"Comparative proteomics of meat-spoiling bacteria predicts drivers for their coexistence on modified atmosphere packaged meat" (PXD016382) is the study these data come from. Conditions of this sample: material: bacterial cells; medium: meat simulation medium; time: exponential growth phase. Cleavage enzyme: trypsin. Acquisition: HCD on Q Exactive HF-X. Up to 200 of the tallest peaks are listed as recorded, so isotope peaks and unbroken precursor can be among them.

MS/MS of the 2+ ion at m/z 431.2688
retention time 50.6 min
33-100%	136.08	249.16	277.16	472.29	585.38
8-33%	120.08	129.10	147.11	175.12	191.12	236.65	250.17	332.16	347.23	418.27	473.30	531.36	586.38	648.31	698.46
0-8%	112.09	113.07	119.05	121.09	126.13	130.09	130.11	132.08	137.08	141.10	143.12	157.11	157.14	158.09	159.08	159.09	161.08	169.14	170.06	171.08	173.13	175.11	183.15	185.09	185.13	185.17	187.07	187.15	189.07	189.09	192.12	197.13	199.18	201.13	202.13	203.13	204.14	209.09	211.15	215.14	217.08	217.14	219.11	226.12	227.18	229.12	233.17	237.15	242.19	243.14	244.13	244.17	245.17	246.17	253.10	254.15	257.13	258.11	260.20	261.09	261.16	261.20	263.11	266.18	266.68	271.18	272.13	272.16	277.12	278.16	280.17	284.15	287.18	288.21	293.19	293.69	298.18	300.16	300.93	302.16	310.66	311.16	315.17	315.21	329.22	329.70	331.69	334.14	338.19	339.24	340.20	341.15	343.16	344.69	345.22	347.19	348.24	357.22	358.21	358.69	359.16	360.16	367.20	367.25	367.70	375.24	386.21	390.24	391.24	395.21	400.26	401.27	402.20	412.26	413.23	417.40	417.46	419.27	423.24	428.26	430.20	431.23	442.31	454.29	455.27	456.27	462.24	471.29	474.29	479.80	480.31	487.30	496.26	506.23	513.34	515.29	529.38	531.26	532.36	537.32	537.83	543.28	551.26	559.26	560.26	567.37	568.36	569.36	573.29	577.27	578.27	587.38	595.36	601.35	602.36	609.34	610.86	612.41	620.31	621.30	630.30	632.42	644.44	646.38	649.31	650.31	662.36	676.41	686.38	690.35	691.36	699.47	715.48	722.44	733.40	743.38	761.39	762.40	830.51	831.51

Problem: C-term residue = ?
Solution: It is arginine (R).

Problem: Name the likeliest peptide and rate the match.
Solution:
#1 YLLPSLR - confident, 99%

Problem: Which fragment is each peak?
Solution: immonium R-NH3 (112.09), immonium Y (136.08), immonium Y iso1 (137.08), y1-H2O (157.11), y1-NH3 (158.09), int(SL-CO) (173.13), y1 (175.12), int(LP-CO) (183.15), int(PS) (185.09), int(LL-CO) (199.18), int(SL) (201.13), int(SL) iso1 (202.13), int(LP) (211.15), int(LL) (227.18), y4 2+ (236.65), y4 2+ iso1 (237.15), a2 (249.16), a2 iso1 (250.17), y2-NH3 (271.18), b2 (277.16), b2 iso1 (278.16), int(LPS-H2O) (280.17), y2 (288.21), y5 2+ (293.19), y5 2+ iso1 (293.69), int(LPS) (298.18), y3 (375.24), b3 (390.24), y4-H2O (454.29), y4-NH3 (455.27), y4-NH3 iso1 (456.27), y4 (472.29), y4 iso1 (473.30), y5-H2O (567.37), y5-NH3 (568.36), y5-NH3 iso1 (569.36), y5 (585.38), y5 iso1 (586.38), y5 iso2 (587.38), y6 (698.46), y6 iso1 (699.47)
Probable co-eluting peptide: AFDKDAIIASLK, 3+, precursor 431.25. Ions: y1 (147.11), b2 (219.11), y2 (260.20), b3 (334.14), y3 (347.23), y4 (418.27), b4 (462.24), y5 (531.36), b5 (577.27), y6 (644.44), b6 (648.31), y7 (715.48), b7 (761.39), y8 (830.51)